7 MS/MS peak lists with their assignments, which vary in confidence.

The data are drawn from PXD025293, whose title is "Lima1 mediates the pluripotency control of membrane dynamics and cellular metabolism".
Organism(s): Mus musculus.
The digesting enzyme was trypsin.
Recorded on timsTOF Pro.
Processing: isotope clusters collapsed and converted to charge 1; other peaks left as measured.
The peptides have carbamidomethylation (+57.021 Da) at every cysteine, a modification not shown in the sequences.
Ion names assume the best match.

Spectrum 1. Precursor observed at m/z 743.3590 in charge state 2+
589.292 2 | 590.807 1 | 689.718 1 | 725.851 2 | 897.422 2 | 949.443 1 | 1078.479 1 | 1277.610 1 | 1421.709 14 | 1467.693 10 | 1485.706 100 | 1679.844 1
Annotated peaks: 589.292 is y5+, 949.443 is y8+ +M(+15.99)NV, 1277.610 is y11+ +SIQ, 897.422 is b8+, 1485.706 is precursor+
Putative peptide: HASIQM(+15.99)NVAEVDR
Probability correct: 90%

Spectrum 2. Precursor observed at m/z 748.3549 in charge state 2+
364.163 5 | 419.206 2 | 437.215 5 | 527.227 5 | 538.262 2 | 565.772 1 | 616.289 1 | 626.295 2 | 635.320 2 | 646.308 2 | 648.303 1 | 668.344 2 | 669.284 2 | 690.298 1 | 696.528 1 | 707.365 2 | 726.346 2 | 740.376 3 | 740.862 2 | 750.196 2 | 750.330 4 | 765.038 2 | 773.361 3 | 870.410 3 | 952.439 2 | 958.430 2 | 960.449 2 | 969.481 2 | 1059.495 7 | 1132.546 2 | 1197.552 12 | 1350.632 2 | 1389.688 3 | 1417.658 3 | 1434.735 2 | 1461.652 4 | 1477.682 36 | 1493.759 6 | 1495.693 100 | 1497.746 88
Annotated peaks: 364.163 is y3+ +CGK, 527.227 is y4+ +Y, 626.295 is y5+ +V, 773.361 is y6+ +F, 958.430 is y8+ +GQ, 1059.495 is y9+ +T, 437.215 is b4+, 538.262 is b5+ +T, 870.410 is b8+ +GQF, 969.481 is b9+ +V, 1132.546 is b10+ +Y, 646.308 is y11-H2O++, 419.206 is b4-H2O+, 952.439 is b9-NH3+, 1495.693 is precursor+
Putative peptide: EGIHTGQFVYCGK
Probability correct: 90%

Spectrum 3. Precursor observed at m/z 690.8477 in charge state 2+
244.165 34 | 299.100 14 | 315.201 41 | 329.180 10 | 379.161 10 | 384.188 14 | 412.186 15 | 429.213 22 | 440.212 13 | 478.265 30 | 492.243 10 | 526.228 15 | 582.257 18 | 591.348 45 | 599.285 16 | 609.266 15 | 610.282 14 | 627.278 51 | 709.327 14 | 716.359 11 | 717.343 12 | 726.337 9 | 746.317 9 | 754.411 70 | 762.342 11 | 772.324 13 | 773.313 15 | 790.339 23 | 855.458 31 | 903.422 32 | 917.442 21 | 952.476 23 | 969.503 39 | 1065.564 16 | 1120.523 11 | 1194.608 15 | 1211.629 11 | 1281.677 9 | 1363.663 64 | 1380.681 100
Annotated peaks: -
Putative peptide: none found

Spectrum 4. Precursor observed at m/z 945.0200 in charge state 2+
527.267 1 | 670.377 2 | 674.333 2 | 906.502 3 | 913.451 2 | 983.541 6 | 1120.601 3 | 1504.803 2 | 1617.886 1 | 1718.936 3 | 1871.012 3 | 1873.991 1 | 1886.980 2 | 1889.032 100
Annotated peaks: 527.267 is y4+, 674.333 is y5+ +F, 983.541 is y8+ +PLV, 1120.601 is y9+ +H, 1504.803 is y13+, 1617.886 is y14+ +L, 1718.936 is y15+ +T, 670.377 is b7+, 906.502 is b9+ +VH, 1889.032 is precursor+
Putative peptide: VATLGVEVHPLVFHTNR
Probability correct: 99%

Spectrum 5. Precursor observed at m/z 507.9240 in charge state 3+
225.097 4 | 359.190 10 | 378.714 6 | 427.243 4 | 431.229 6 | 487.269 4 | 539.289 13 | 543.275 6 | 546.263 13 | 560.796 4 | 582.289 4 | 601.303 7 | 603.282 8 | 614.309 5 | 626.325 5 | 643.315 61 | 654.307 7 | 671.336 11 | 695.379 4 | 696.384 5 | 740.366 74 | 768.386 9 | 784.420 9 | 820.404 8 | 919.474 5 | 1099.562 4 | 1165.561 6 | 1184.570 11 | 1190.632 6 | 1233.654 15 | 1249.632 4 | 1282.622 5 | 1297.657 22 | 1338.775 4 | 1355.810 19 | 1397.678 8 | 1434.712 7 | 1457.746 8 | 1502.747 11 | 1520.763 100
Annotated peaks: 359.190 is y3+ +PDK, 603.282 is y5+ +PM(+15.99), 1184.570 is y11+, 1297.657 is y12+ +L, 1434.712 is y13+ +H, 225.097 is b2+ +SH, 820.404 is b8+, 919.474 is b9+ +V, 582.289 is b11++ +PM(+15.99), 1233.654 is y12-CH4SO+, 1099.562 is b11-CH4SO+
Putative peptide: SHLGRPDGVPM(+15.99)PDK
Probability correct: 60%
Close rivals: anything else (confidence 40%)

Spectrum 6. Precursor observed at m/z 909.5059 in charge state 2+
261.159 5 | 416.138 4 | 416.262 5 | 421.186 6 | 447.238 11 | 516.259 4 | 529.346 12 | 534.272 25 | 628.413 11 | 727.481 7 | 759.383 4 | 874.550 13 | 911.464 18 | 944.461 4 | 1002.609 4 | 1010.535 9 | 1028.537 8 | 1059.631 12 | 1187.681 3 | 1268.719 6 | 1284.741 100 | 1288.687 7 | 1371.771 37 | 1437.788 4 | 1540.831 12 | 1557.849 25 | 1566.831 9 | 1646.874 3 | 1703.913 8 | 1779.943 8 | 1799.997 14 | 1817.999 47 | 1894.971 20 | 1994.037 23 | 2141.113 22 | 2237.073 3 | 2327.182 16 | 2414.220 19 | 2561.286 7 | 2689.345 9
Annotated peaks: 416.262 is y4+, 529.346 is y5+ +L, 628.413 is y6+ +V, 727.481 is y7+ +V, 874.550 is y8+ +F, 1002.609 is y9+ +Q, 1059.631 is y10+ +G, 1187.681 is y11+ +Q, 1284.741 is y12+ +P, 1371.771 is y13+ +S, 1557.849 is y14+ +W, 261.159 is b2+ +IF, 447.238 is b3+ +W, 534.272 is b4+ +S, 759.383 is b6+ +PQ, 944.461 is b8+ +GQ, 1540.831 is y14-NH3+, 516.259 is b4-H2O+, 1817.999 is precursor+, 421.186 is internal-FWS
Putative peptide: IFWSPQGQFVVLAGLR
Probability correct: 99%

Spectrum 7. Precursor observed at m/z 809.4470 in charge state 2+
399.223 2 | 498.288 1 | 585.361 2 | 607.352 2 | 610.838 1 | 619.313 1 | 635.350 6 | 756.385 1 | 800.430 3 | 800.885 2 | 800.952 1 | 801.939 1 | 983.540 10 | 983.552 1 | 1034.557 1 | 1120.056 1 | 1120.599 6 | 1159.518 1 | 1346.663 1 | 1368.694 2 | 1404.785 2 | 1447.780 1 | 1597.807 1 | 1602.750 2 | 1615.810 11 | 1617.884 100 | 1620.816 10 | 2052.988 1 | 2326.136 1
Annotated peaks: 983.540 is y8+, 1120.599 is y9+ +H, 1447.780 is y12+ +VEV, 399.223 is b4+, 498.288 is b5+ +V, 635.350 is b6+ +H, 607.352 is a6+, 1617.884 is precursor+
Putative peptide: LGVEVHPLVFHTNR
Probability correct: 90%